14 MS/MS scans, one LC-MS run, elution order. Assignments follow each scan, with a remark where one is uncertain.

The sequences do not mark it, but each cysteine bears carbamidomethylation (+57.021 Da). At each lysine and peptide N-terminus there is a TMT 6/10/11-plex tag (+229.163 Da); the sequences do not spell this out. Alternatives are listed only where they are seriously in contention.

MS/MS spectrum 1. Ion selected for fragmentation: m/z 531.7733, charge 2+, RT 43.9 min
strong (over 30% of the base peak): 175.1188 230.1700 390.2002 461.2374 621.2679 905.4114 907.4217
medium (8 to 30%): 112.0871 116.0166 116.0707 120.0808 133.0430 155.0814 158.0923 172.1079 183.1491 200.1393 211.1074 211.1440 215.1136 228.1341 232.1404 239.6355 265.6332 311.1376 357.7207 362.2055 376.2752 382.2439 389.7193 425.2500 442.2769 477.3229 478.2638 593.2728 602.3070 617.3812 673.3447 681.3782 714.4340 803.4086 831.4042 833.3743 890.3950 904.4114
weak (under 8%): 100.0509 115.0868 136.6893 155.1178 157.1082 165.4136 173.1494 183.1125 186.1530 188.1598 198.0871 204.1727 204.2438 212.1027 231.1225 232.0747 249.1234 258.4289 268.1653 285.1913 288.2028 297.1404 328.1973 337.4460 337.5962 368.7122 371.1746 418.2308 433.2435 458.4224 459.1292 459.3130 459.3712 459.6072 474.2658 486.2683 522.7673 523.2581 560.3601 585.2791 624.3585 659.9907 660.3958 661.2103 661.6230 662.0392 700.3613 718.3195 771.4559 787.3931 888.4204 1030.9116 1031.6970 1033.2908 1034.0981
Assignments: y1+ 175.1188, y2+ 232.1404, y4+ 442.2769, y5+ 602.3070, y6+ 673.3447, b1+ 390.2002, b2+ 461.2374, b3+ 621.2679, b4+ 718.3195, b5+ 831.4042, b6+ 888.4204, y1-H2O+ 157.1082, y1-NH3+ 158.0923, y2-NH3+ 215.1136, y3-NH3+ 328.1973, y4-NH3+ 425.2500, y5-NH3+ 585.2791, a1+ 362.2055, a2+ 433.2435, a3+ 593.2728, a5+ 803.4086, precursor-H2O++ 522.7673, precursor-NH3++ 523.2581, PLG internal 268.1653, CPL internal 371.1746, R-NH3 immonium 112.0871, C(cam) immonium 133.0430, cleaved tag 230.1700
Proposed sequence: CACPLGR, probability 99%

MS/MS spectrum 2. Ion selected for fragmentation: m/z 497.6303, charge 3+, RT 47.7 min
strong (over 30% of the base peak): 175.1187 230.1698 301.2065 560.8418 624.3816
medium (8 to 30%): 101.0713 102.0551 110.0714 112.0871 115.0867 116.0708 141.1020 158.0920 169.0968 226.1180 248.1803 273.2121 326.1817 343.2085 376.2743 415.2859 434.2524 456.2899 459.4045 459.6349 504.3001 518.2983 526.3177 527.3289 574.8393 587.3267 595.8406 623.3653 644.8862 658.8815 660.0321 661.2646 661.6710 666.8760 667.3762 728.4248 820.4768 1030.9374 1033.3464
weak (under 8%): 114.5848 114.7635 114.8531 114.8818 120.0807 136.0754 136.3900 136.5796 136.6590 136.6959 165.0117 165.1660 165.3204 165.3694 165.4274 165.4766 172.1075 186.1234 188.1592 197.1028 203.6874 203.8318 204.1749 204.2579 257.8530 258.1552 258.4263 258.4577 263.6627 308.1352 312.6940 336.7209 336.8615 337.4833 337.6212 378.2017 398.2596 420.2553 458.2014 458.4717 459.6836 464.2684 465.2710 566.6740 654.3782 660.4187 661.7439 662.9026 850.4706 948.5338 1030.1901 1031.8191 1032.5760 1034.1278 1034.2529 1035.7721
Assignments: y1+ 175.1187, y3+ 343.2085, y3++ 172.1075, y4+ 456.2899, y5+ 527.3289, y6+ 624.3816, y6++ 312.6940, y11++ 595.8406, b1+ 301.2065, b2+ 398.2596, b3+ 526.3177, b4+ 654.3782, b6++ 434.2524, b8++ 518.2983, b9++ 574.8393, b10++ 623.3653, b11++ 658.8815, y1-NH3+ 158.0920, y3-NH3+ 326.1817, y8-NH3+ 820.4768, y9-NH3+ 948.5338, y11-NH3++ 587.3267, b6-NH3+ 850.4706, a1+ 273.2121, PA-CO internal 141.1020, PA internal 169.0968, PQ internal 226.1180, Q immonium 101.0713, R-NH3 immonium 112.0871, cleaved tag 230.1698
Proposed sequence: APQQGRPALPAR, probability 99%

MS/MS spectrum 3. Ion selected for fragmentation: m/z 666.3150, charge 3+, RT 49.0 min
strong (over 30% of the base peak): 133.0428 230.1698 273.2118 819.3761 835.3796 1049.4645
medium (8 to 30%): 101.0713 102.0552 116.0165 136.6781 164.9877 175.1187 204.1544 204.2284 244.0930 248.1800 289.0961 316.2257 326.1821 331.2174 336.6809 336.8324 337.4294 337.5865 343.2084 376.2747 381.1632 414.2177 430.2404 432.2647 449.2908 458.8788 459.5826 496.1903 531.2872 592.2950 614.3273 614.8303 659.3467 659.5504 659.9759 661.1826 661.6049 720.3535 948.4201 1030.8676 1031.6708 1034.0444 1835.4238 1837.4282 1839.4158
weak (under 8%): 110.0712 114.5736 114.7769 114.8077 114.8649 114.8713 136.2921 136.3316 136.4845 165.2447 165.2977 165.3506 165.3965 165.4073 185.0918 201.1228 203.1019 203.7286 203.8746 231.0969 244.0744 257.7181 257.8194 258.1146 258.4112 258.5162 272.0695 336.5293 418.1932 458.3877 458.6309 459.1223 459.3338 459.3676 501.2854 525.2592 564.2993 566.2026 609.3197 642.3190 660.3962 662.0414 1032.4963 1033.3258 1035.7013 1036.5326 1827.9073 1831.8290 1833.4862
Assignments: y1+ 175.1187, y3+ 343.2084, y4+ 430.2404, y5+ 531.2872, y6+ 659.3467, y7+ 819.3761, y8+ 948.4201, y9+ 1049.4645, b1+ 331.2174, b2+ 432.2647, b3+ 592.2950, b4+ 720.3535, b5+ 835.3796, y3-NH3+ 326.1821, y6-NH3+ 642.3190, a3+ 564.2993, Q immonium 101.0713, E immonium 102.0552, C(cam) immonium 133.0428, cleaved tag 230.1698
Proposed sequence: TTCQDITECQTSPAR, probability 99%

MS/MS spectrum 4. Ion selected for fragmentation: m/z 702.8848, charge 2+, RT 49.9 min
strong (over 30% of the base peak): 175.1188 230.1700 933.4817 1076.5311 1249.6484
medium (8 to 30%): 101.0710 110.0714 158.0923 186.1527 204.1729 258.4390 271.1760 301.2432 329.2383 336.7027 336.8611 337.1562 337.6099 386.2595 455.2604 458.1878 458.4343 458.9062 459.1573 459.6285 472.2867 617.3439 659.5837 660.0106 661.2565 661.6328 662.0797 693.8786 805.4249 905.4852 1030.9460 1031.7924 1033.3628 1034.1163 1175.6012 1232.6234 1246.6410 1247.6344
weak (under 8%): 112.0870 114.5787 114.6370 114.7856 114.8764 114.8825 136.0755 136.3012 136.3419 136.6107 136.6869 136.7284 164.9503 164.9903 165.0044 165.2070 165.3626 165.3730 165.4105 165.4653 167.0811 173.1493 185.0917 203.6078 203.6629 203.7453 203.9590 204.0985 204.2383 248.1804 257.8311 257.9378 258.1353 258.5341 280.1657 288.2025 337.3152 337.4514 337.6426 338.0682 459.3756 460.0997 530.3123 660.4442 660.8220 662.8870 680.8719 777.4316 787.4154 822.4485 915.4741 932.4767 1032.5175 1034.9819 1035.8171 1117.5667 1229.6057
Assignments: y1+ 175.1188, y2+ 288.2025, y4+ 472.2867, y9+ 932.4767, y11+ 1076.5311, b1+ 329.2383, b2+ 386.2595, b4+ 530.3123, b5+ 617.3439, b7+ 805.4249, b8+ 933.4817, b10+ 1117.5667, y1-NH3+ 158.0923, y2-NH3+ 271.1760, y4-NH3+ 455.2604, b7-H2O+ 787.4154, b8-H2O+ 915.4741, a1+ 301.2432, a7+ 777.4316, a8+ 905.4852, precursor-H2O++ 693.8786, Q immonium 101.0710, R-NH3 immonium 112.0870, cleaved tag 230.1700
Proposed sequence: VGSGSSTQPSLR, probability 99%

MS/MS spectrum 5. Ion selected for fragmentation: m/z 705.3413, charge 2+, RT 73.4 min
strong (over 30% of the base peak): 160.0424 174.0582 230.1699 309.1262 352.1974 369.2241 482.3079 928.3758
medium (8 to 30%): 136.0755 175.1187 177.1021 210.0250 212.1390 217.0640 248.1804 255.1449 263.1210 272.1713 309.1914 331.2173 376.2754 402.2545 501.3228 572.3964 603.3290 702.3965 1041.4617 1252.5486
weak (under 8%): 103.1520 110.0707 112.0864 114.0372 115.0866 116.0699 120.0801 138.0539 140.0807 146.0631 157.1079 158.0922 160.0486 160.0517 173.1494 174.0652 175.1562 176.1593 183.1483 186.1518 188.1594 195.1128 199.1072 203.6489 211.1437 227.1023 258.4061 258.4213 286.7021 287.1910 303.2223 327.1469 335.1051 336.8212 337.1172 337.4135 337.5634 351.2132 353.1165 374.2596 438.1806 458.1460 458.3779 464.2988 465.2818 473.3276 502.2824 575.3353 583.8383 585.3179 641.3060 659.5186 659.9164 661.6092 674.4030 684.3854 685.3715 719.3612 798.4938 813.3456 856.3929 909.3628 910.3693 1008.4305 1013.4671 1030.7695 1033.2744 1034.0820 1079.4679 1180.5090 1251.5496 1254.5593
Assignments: y1+ 175.1187, y3+ 402.2545, b1+ 331.2173, b4+ 719.3612, b6+ 1008.4305, b7+ 1079.4679, y1-H2O+ 157.1079, y1-NH3+ 158.0922, a1+ 303.2223, R-NH3 immonium 112.0864, cleaved tag 230.1699
Proposed sequence: TVCEECARR, probability 85%

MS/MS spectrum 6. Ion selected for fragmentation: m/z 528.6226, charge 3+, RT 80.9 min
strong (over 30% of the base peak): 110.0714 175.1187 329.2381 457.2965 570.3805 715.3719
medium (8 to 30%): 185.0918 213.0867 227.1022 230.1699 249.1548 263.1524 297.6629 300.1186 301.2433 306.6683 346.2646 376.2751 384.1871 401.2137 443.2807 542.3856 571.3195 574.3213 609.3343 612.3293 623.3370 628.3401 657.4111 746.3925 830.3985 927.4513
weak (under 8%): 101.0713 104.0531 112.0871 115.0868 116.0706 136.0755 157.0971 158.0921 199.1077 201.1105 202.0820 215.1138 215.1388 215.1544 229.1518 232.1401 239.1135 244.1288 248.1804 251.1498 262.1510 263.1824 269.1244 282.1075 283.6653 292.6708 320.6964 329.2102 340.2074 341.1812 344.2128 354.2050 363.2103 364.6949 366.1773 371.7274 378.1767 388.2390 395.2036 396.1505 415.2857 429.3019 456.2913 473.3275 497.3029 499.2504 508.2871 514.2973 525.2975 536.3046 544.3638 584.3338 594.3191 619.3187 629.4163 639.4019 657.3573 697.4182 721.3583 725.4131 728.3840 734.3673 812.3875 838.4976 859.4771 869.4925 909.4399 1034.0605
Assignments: y1+ 175.1187, y3+ 401.2137, y3++ 201.1105, y4+ 514.2973, y5+ 571.3195, y6+ 628.3401, y7+ 715.3719, y8+ 830.3985, y9+ 927.4513, b1+ 329.2381, b2+ 457.2965, b3+ 570.3805, b4+ 657.4111, b6+ 869.4925, y1-NH3+ 158.0921, y3-NH3+ 384.1871, y8-H2O+ 812.3875, y9-H2O+ 909.4399, b4-H2O+ 639.4019, a1+ 301.2433, a2+ 429.3019, a3+ 542.3856, a4+ 629.4163, SP-CO internal 157.0971, SP internal 185.0918, PE-CO internal 199.1077, SGG internal 202.0820, PD internal 213.0867, PE internal 227.1022, SPD-H2O internal 282.1075, SPD internal 300.1186, Q immonium 101.0713, R-NH3 immonium 112.0871, cleaved tag 230.1699
Proposed sequence: VQISPDSGGLPER, probability 99%

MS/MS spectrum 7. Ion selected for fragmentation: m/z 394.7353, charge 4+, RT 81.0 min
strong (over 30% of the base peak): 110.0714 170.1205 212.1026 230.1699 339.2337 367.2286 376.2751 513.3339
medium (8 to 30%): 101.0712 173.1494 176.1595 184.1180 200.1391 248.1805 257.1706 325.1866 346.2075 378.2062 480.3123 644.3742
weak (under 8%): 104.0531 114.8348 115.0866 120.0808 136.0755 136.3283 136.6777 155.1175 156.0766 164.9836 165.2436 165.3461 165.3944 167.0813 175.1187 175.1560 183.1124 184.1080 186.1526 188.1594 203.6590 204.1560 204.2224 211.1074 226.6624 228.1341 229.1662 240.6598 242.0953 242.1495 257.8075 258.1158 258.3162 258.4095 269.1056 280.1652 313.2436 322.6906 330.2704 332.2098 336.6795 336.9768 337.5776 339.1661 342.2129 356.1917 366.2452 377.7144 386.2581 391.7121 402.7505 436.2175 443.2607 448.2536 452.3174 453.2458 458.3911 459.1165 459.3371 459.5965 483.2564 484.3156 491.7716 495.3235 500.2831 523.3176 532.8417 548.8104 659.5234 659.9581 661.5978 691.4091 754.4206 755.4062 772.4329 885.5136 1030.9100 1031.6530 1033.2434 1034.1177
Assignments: y1+ 376.2751, y2+ 513.3339, y2++ 257.1706, y3+ 644.3742, y3++ 322.6906, y4+ 772.4329, y5+ 885.5136, y5++ 443.2607, y6++ 500.2831, y7++ 548.8104, b1+ 367.2286, b1++ 184.1180, b2+ 480.3123, b2++ 240.6598, b4+ 691.4091, b4++ 346.2075, b5++ 402.7505, y2-H2O+ 495.3235, y4-H2O+ 754.4206, y4-NH3+ 755.4062, y4-NH3++ 378.2062, y6-NH3++ 491.7716, a1+ 339.2337, a2+ 452.3174, PN-CO internal 184.1080, NL-CO internal 200.1391, PN internal 212.1026, NL internal 228.1341, LQ internal 242.1495, MH internal 269.1056, LPN internal 325.1866, NLQ internal 356.1917, PNLQ internal 453.2458, Q immonium 101.0712, M immonium 104.0531, H immonium 110.0714, cleaved tag 230.1699
Proposed sequence: HLPNLQMHK, probability 99%

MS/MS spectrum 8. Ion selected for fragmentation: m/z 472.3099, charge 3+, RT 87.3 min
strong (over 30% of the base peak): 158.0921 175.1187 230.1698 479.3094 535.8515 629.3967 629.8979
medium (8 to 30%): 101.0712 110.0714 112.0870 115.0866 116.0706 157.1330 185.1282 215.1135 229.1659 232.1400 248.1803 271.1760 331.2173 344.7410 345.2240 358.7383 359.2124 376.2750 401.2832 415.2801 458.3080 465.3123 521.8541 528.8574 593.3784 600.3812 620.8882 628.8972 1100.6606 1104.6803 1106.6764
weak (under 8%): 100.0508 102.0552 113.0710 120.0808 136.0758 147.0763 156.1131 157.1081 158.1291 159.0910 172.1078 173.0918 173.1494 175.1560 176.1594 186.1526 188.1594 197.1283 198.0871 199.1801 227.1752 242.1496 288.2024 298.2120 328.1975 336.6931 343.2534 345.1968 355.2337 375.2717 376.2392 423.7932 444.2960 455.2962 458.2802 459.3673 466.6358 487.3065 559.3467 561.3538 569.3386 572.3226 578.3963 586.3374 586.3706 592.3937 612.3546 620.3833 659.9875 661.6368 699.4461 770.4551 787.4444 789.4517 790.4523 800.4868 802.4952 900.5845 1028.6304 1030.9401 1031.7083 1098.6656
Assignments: y1+ 175.1187, y2+ 232.1400, y3+ 345.2240, y4+ 458.3080, y5+ 586.3706, y6+ 699.4461, y7++ 528.8574, b1+ 359.2124, b2++ 358.7383, b3++ 415.2801, b4++ 479.3094, b5++ 535.8515, b6++ 592.3937, y1-H2O+ 157.1081, y1-NH3+ 158.0921, y2-NH3+ 215.1135, y3-NH3+ 328.1975, y5-NH3+ 569.3386, a1+ 331.2173, precursor-NH3+++ 466.6358, IQL internal 355.2337, Q immonium 101.0712, E immonium 102.0552, R-NH3 immonium 112.0870, cleaved tag 230.1698
Proposed sequence: EKIQLLGR, probability 99%

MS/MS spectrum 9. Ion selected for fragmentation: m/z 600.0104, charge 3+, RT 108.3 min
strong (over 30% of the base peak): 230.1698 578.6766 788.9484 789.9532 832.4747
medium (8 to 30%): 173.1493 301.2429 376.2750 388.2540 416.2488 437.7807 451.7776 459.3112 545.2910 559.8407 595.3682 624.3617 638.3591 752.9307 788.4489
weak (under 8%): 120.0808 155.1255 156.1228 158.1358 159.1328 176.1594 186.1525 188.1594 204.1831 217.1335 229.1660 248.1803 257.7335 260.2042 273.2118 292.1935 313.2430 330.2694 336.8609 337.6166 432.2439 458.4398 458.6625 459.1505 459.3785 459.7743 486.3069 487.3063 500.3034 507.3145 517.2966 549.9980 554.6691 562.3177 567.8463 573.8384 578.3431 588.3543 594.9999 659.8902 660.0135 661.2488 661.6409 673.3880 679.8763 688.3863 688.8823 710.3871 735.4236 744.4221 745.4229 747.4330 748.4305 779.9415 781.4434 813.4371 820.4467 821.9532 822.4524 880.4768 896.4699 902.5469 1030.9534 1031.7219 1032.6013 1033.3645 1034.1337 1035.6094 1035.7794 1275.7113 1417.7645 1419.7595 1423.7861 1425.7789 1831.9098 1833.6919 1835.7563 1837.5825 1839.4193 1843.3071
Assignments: y1+ 376.2750, y5+ 896.4699, b1+ 416.2488, b2+ 545.2910, b3+ 902.5469, b3++ 451.7776, b4++ 500.3034, b5++ 573.8384, b6+ 1275.7113, b6++ 638.3591, y2-CH4SO+ 459.3112, y3-CH4SO+ 588.3543, y4-CH4SO+ 735.4236, y5-CH4SO+ 832.4747, a1+ 388.2540, a2+ 517.2966, precursor-CH4SO+++ 578.6766, F immonium 120.0808, cleaved tag 230.1698
Proposed sequence: WEKPFEM(ox)K, probability 90%

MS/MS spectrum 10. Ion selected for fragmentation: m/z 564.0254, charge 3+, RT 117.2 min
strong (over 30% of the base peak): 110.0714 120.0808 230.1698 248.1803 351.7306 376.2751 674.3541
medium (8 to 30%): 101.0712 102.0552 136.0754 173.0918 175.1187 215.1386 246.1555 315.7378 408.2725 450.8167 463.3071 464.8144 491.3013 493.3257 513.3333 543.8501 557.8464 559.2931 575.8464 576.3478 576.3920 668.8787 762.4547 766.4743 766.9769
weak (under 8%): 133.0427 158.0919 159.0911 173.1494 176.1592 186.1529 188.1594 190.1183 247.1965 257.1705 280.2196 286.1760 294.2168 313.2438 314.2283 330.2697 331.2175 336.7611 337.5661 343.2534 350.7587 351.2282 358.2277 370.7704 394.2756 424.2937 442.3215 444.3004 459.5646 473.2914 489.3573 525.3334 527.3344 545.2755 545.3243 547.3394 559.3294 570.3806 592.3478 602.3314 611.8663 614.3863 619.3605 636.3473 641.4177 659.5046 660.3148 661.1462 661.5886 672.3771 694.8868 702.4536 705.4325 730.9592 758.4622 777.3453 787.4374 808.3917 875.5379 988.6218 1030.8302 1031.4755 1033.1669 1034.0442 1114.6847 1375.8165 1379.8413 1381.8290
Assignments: y1+ 376.2751, y2+ 463.3071, y3+ 576.3920, y4+ 705.4325, y5+ 762.4547, y6+ 875.5379, y7+ 988.6218, b1++ 294.2168, b2+ 702.4536, b2++ 351.7306, b3++ 408.2725, b4++ 464.8144, b5++ 493.3257, b6+ 1114.6847, b6++ 557.8464, b7++ 614.3863, E immonium 102.0552, cleaved tag 230.1698
Proposed sequence: KDLLGELSK, probability 90%

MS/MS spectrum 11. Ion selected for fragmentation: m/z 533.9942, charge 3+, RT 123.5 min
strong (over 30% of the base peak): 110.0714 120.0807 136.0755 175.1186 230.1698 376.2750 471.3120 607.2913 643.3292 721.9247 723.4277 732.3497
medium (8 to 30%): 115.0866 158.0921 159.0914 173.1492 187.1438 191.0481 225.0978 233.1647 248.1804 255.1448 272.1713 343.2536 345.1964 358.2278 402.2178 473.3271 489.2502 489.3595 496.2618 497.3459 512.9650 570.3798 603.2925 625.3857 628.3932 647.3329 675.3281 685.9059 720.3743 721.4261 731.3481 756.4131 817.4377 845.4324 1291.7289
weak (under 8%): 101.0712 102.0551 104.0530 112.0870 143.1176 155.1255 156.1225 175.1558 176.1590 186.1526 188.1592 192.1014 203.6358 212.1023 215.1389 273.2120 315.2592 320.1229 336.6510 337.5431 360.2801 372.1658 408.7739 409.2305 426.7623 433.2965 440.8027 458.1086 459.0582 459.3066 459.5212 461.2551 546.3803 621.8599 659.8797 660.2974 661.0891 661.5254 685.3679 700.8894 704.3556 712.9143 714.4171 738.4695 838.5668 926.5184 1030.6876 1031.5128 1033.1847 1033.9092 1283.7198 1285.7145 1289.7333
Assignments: y1+ 376.2750, y3++ 440.8027, y4++ 497.3459, y6++ 628.3932, b1+ 345.1964, b3+ 607.2913, b4+ 720.3743, F immonium 120.0807, cleaved tag 230.1698
Proposed sequence: DFDIFKK, probability 90%

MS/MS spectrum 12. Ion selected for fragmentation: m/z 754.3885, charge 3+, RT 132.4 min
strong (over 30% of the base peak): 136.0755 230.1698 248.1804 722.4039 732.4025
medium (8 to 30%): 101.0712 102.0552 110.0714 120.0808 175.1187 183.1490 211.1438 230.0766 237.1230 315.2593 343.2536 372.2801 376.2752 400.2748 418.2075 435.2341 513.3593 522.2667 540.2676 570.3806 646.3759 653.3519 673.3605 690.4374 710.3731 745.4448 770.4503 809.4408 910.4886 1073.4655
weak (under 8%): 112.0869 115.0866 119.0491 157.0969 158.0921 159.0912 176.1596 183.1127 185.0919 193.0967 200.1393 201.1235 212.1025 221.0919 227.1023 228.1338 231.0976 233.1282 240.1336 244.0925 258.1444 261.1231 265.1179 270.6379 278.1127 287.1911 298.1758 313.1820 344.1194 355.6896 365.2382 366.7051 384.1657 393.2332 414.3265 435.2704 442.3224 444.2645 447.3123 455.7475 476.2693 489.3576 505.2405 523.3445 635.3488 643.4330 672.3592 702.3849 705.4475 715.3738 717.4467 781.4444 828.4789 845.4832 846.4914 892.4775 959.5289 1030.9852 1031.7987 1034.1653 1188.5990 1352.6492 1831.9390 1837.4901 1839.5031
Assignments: y1+ 175.1187, y3+ 435.2341, y4+ 522.2667, y5+ 635.3488, y6+ 732.4025, y6++ 366.7051, y7+ 845.4832, y8+ 959.5289, y11+ 1188.5990, b1+ 393.2332, b2+ 540.2676, b3+ 653.3519, b4+ 710.3731, b5+ 809.4408, b6+ 910.4886, y1-NH3+ 158.0921, y3-NH3+ 418.2075, y4-NH3+ 505.2405, y6-NH3+ 715.3738, b2-CH4SO+ 476.2693, b4-CH4SO+ 646.3759, b5-CH4SO+ 745.4448, b6-CH4SO+ 846.4914, b6-H2O+ 892.4775, a1+ 365.2382, a5+ 781.4444, GGD internal 230.0766, GVT-H2O internal 240.1336, GVT internal 258.1444, YGG internal 278.1127, PLS internal 298.1758, GGDN internal 344.1194, R-NH3 immonium 112.0869, Y immonium 136.0755, cleaved tag 230.1698
Proposed sequence: YM(ox)IGVTYGGDNIPLSPYR, probability 99%

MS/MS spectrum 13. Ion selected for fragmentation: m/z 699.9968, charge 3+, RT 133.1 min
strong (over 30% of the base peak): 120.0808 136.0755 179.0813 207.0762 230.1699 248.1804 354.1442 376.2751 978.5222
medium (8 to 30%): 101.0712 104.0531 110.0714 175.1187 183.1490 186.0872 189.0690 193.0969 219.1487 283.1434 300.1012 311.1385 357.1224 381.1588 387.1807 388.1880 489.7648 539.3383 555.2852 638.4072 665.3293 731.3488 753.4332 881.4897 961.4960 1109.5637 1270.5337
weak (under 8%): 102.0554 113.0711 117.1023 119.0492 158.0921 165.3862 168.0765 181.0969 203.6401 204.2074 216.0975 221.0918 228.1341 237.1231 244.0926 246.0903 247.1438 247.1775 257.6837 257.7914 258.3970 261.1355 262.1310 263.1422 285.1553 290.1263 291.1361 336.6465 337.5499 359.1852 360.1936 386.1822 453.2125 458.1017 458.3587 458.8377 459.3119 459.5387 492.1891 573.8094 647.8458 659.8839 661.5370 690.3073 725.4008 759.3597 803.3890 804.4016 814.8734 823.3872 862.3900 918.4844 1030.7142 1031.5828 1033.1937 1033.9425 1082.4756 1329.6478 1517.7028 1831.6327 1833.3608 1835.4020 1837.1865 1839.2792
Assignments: y1+ 175.1187, y3+ 453.2125, y4++ 291.1361, y11++ 690.3073, b4++ 360.1936, b11+ 1517.7028, b11++ 759.3597, b12++ 823.3872, y1-NH3+ 158.0921, b12-NH3++ 814.8734, Q immonium 101.0712, M immonium 104.0531, Y immonium 136.0755, cleaved tag 230.1699
Proposed sequence: MSRDAQQDLQDQDYR, probability 75%

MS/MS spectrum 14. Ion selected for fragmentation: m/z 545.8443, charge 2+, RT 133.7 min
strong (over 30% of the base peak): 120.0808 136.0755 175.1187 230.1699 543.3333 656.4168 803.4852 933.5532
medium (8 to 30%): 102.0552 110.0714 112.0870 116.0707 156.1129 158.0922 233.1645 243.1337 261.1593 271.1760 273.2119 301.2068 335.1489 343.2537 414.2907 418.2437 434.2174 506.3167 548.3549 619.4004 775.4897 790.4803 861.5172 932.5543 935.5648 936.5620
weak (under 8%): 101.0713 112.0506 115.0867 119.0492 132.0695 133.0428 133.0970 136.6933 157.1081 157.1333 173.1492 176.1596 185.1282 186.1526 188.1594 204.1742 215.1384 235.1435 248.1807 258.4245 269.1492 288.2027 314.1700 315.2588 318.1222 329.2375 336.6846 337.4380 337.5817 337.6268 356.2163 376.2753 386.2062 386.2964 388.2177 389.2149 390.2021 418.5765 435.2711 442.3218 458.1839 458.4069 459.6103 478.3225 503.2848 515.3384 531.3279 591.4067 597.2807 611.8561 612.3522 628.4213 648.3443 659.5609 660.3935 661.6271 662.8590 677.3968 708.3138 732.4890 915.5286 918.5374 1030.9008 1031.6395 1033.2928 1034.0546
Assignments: y1+ 175.1187, y2+ 288.2027, y3+ 435.2711, y4+ 548.3549, y5+ 677.3968, y6+ 790.4803, b1+ 301.2068, b2+ 414.2907, b3+ 543.3333, b4+ 656.4168, b5+ 803.4852, y1-H2O+ 157.1081, y1-NH3+ 158.0922, y2-NH3+ 271.1760, y3-NH3+ 418.2437, y4-NH3+ 531.3279, a1+ 273.2119, a2+ 386.2964, a3+ 515.3384, a4+ 628.4213, a5+ 775.4897, IE-CO internal 215.1384, LF-CO internal 233.1645, IE internal 243.1337, LF internal 261.1593, IEL internal 356.2163, ELF internal 390.2021, IELF internal 503.2848, E immonium 102.0552, R-NH3 immonium 112.0870, F immonium 120.0808, cleaved tag 230.1699
Proposed sequence: AIELFIR, probability 99%

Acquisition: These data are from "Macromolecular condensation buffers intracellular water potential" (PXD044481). The specimen is from Mus musculus. Sample details: material: primary lung fibroblasts; tmt channels: control, hypoosmotic, hyperosmotic, low temperature, high temperature (duplicates) mixed in one run. The peptides come from proteins digested with trypsin. Instrument = Q Exactive; fragmentation = HCD.